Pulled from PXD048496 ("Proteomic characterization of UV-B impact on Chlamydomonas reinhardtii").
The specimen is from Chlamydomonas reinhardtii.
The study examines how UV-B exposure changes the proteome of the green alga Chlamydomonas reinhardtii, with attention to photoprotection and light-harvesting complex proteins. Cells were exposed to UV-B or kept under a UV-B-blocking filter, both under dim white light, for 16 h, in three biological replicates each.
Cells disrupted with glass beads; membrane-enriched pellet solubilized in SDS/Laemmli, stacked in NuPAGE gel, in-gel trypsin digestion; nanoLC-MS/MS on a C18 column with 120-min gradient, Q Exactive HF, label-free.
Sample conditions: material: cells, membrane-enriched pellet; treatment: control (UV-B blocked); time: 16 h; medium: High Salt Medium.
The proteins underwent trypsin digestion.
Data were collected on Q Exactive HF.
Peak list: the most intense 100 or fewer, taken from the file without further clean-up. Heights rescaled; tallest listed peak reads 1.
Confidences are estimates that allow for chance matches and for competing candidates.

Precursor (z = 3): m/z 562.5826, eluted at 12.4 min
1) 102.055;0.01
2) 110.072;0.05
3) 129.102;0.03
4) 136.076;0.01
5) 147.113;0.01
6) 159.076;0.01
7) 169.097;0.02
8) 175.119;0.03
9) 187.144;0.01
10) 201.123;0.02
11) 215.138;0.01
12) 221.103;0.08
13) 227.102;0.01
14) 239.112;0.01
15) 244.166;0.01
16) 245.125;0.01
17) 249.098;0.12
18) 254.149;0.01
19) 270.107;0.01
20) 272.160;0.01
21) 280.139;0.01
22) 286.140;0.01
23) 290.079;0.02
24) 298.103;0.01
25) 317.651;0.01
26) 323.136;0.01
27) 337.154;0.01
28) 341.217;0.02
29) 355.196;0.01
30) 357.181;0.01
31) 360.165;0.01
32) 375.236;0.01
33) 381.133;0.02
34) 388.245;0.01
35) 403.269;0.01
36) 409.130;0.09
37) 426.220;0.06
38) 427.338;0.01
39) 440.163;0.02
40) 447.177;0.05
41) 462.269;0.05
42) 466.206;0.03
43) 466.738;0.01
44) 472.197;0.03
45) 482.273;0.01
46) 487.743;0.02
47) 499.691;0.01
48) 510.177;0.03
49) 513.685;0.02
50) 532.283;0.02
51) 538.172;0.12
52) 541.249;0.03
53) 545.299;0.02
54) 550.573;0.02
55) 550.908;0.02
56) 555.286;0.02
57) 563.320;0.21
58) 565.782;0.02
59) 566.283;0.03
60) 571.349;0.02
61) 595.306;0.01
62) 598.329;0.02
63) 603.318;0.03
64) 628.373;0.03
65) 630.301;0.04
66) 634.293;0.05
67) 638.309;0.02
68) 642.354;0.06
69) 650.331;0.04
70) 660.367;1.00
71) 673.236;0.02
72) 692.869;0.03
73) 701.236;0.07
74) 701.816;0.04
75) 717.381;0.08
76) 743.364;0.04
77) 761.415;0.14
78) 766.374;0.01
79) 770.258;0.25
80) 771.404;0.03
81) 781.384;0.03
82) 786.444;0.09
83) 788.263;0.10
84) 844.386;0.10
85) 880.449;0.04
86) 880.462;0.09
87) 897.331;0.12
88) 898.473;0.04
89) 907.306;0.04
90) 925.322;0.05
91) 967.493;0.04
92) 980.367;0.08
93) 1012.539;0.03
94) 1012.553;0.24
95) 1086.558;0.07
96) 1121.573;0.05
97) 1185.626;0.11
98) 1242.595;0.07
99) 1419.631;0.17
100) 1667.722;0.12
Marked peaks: y_1+ +R 175.119, y_3+ +LS 375.236, y_4+ +S 462.269, y_6+ +PT 660.367, y_7+ +T 761.415, y_8+ +H 898.473, b_2+ +(-17.03)-QH 249.098, b_3+ +C(+57.02) 409.130, b_4+ +E 538.172, b_5+ +Y 701.236, b_6+ +S 788.263, b_7+ +H 925.322, b_8++ +T 513.685, y_2-NH3+ 245.125, y_5-H2O+ 545.299, y_6-H2O+ 642.354, y_8-H2O+ 880.462, y_9-H2O+ 967.493, y_10-H2O++ 565.782, y_10-NH3++ 566.283, y_11-H2O++ 630.301, y_12-H2O+ 1419.631, b_6-H2O+ 770.258, b_7-H2O+ 907.306, a_2+ 221.103, a_3+ 381.133, a_4+ 510.177, a_5+ 673.236, a_7+ 897.331, int SL 201.123, int HT 239.112, int PTS 286.140, int C(+57.02)E 290.079, E immonium 102.055, H immonium 110.072, Y immonium 136.076
Match: (-17.03)-QHC(+57.02)EYSHTPTSLSR - 99%
Mods: cyclisation to pyroglutamate on the N-terminus and carbamidomethylation on C3 | Calculated monoisotopic mass: 1684.7264 Da | Matched intensity: 57% | Bond coverage: 10 of 13 | Precursor neutral mass: 1684.726 Da